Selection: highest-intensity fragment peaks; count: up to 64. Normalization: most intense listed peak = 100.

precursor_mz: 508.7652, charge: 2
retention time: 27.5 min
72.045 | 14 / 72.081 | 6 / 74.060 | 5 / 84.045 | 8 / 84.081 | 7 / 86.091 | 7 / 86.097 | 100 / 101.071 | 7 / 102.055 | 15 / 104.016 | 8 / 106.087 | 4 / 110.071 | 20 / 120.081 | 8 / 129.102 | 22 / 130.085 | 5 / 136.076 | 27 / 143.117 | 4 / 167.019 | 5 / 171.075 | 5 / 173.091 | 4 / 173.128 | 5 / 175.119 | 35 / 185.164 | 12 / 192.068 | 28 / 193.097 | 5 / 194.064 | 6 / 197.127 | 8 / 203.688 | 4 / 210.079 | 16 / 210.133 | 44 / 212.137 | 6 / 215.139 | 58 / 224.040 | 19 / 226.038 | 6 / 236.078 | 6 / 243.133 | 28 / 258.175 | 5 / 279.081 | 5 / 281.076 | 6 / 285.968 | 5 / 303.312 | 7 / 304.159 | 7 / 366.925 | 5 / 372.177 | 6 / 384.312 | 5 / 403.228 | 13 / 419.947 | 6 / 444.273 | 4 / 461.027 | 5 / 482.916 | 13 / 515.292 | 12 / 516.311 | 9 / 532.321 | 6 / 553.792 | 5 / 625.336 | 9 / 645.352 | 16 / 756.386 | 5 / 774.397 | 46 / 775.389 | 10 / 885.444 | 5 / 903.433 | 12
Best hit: LEEEIVER (confidence 0.99)
Molecular formula: C43H73N11O17
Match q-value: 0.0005
Fragment matches: 72.081 (V immonium), 84.045 (E-H2O immonium), 86.097 (L/I immonium), 102.055 (E immonium), 175.119 (y1), 215.139 (a2), 243.133 (b2), 304.159 (y2), 372.177 (b3), 403.228 (y3), 516.311 (y4), 645.352 (y5), 756.386 (y6-H2O), 774.397 (y6), 885.444 (y7-H2O), 903.433 (y7)

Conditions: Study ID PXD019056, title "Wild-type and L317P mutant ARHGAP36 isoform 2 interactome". Species of origin: Mus musculus. Experimental condition: strain: NIH-3T3; material: fibroblast cells; treatment: retroviral transduction of ARHGAP36-LAP; time: 24 hours after transduction; medium: DMEM with 10% calf serum; extract: LAP tandem affinity purification (anti-GFP and S-protein beads), on-bead digest. Proteolysis: trypsin.